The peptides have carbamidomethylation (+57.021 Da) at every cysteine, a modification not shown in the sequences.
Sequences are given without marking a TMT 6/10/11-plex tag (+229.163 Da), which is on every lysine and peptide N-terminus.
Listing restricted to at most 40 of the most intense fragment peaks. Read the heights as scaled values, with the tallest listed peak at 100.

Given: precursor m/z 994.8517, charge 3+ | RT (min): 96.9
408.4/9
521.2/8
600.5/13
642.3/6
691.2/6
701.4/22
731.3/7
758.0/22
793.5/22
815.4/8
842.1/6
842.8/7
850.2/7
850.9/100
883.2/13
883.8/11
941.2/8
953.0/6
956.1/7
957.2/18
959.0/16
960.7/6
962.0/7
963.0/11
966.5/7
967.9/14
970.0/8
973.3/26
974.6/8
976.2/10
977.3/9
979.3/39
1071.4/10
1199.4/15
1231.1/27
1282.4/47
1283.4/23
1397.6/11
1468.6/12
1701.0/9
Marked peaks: 731.3 y6, 957.2 y8, 1071.4 y10, 1282.4 y12, 642.3 y12(2+), 1397.6 y13, 1468.6 y14, 815.4 b3, 408.4 b3(2+), 1199.4 b7, 600.5 b7(2+), 701.4 b8(2+), 758.0 b9(2+), 793.5 b10(2+), 850.9 b11(2+), 883.2 y16-H2O(2+), 976.2 b14-H2O(2+) or b14-NH3(2+), 1283.4 y12 M+1
Possible sequences:
  KIDAAQNW(+15.99)LADPNGGPEGEEQIR (40%)

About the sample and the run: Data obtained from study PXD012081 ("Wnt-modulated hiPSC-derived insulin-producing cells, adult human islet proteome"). This one is from Homo sapiens. Sample conditions: run type: fraction series; material: hiPSC-derived pancreatic endocrine cells and adult pancreatic islets (mixed in TMT pool); extract: basic pH reversed-phase peptide fraction. Cleavage enzyme: trypsin. Acquired on Orbitrap Fusion with CID. Expect fragment mass errors of up to 0.5 m/z.